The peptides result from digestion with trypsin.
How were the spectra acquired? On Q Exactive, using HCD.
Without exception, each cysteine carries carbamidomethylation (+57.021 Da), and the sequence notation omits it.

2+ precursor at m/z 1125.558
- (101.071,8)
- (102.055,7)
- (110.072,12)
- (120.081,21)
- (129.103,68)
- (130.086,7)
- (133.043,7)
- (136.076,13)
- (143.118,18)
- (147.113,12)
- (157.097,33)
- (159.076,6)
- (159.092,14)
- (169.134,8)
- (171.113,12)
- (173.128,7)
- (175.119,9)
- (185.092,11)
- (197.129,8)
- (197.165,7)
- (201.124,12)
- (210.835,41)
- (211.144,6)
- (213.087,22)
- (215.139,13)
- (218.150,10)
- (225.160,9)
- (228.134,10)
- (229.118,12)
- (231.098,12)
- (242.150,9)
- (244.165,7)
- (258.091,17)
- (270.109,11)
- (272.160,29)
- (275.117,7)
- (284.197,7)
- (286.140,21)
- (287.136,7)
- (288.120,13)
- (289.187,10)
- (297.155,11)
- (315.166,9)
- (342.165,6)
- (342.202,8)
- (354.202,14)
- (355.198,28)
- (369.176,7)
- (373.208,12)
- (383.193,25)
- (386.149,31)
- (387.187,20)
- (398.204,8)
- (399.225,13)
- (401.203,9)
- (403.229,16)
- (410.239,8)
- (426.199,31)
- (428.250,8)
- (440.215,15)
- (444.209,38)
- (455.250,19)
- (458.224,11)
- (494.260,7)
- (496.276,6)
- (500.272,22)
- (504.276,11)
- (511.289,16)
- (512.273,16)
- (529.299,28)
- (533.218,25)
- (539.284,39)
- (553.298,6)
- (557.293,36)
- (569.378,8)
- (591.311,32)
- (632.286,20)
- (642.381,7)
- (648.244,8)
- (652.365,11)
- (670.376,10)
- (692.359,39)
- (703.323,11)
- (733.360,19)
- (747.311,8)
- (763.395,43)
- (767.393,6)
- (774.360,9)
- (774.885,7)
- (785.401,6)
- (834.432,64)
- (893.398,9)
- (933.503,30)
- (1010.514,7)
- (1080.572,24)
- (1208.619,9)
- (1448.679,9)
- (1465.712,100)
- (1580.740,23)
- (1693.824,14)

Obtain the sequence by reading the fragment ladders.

The precursor sits at m/z 1125.558 with charge 2+, so the neutral mass is 2249.101 Da.

We read the y series from the C-terminus, starting from water plus a proton (19.018):
y1 147.113: +128.095 = K
y2 218.150: +71.037 = A
y3 289.187: +71.037 = A
y4 403.229: +114.042 = N
y5 504.276: +101.047 = T
y6 591.311: +87.035 = S
y7 692.359: +101.048 = T
y8 763.395: +71.036 = A
y9 834.432: +71.037 = A
y10 933.503: +99.071 = V
y11 1080.572: +147.069 = F
y12 1208.619: +128.047 = Q
y14 1465.712: +257.093 = a gap that fits C(+57.02) + P, or E + Q (order open)
y15 1580.740: +115.028 = D
y16 1693.824: +113.084 = L/I
Going from the last y ion to the whole peptide (MH+): 556.28 = a stretch that the mass alone does not identify

The b series is read from the N-terminus and starts from a proton (1.007):
b? 157.097: +156.090 = a gap that fits R, or G + V (order open)
b? 286.140: +129.043 = E
b? 387.187: +101.047 = T
b? 444.209: +57.022 = G
b? 557.293: +113.084 = L/I
b? 670.376: +113.083 = L/I
b? 785.401: +115.025 = D

So far the sequence reads [156.090]ETGLLD[257.093]QFVAATSTNAAK, with masses in place of the unread parts. L is written for L/I.

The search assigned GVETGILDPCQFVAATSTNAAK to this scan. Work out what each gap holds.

Gap 156.090 -> GV (156.090)
Gap 257.093 -> PC[+57.0215] (257.083)
The peptide's calculated mass is 2249.100 Da.

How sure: 0.99
Fragment annotation: y1 = 147.113, y2 = 218.150, y3 = 289.187, y4 = 403.229, y5 = 504.276, y6 = 591.311, y7 = 692.359, y8 = 763.395, y9 = 834.432, y10 = 933.503, y11 = 1080.572, y12 = 1208.619, y14 = 1465.712, y14^2+ = 733.360, y15 = 1580.740, y16 = 1693.824, b2 = 157.097, b3 = 286.140, b4 = 387.187, b5 = 444.209, b6 = 557.293, b7 = 670.376, b8 = 785.401, y1-NH3 = 130.086, y2-NH3 = 201.124, y3-NH3 = 272.160, y14-NH3 = 1448.679, b4-H2O = 369.176, b5-H2O = 426.199, b6-H2O = 539.284, b7-H2O = 652.365, b8-H2O = 767.393, a2 = 129.103, a6 = 529.299, a7 = 642.381, int GI-CO = 143.118, int TG = 159.076, int GI = 171.113, int DP-CO = 185.092, int DP = 213.087, int VE = 229.118, int ET = 231.098, int VAA = 242.150, int PC = 258.091, int ETG-H2O = 270.109, int GIL = 284.197, int TNA = 287.136, int ETG = 288.120, int ILD = 342.202, int PCQ = 386.149, int GILD = 399.225, int ETGI = 401.203, int PCQF = 533.218, int PCQFV = 632.286, int PCQFVA = 703.323, imm. Q = 101.071, imm. E = 102.055, imm. F = 120.081, imm. C(cam) = 133.043